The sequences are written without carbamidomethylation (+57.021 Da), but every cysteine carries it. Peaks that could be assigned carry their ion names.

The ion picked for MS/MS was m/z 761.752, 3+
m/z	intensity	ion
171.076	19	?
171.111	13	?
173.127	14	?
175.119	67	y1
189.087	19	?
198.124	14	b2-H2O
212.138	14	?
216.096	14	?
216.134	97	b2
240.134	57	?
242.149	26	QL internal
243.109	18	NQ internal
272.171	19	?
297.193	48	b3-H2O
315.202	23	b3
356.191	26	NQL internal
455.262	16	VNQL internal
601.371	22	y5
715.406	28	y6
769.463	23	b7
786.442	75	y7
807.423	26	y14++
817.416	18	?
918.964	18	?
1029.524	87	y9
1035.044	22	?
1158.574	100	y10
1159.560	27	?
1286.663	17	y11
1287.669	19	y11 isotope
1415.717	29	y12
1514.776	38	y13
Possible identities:
- SKVNQLVVEKENEANAELLR [0.99]
PTMs: none
Chemical formula: C97H167N29O34
Monoisotopic mass: 2282.2230 Da
Matched intensity: 76%
Backbone bonds with an ion: 12 of 19
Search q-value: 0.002
Organism: Dreissena polymorpha

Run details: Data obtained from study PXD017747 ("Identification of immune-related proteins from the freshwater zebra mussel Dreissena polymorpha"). Biological source: Dreissena polymorpha. Proteins were cut into peptides with trypsin. Spectra from Q Exactive HF.